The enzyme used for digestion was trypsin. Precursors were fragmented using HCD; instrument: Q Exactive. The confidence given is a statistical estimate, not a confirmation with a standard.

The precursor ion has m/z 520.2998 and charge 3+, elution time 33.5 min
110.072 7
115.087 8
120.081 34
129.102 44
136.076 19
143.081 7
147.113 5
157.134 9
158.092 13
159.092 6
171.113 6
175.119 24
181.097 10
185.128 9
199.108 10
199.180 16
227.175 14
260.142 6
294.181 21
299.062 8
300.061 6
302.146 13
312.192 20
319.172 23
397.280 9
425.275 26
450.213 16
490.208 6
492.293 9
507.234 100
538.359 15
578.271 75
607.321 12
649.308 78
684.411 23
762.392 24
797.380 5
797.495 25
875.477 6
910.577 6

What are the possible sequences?
MKPTLLLLAAGMGSR, 98%

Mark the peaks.
m/z 507.234: y5
m/z 649.308: y7
m/z 578.271: y6
m/z 425.275: int PTLL
m/z 797.495: b7
m/z 175.119: y1
m/z 762.392: y8
m/z 319.172: y3
m/z 684.411: b6
m/z 294.181: int PTL-H2O
m/z 312.192: int PTL
m/z 450.213: y4
m/z 199.180: int LL-CO
m/z 538.359: int PTLLL
m/z 227.175: int LL
m/z 302.146: y3-NH3
m/z 158.092: y1-NH3
m/z 181.097: int PT-H2O
m/z 199.108: int PT
m/z 157.134: int LA-CO
m/z 185.128: int LA
m/z 115.087: int AA-CO
m/z 143.081: int AA
m/z 171.113: int PT-CO
m/z 490.208: y5-NH3
m/z 910.577: b8
m/z 875.477: y9
m/z 260.142: b2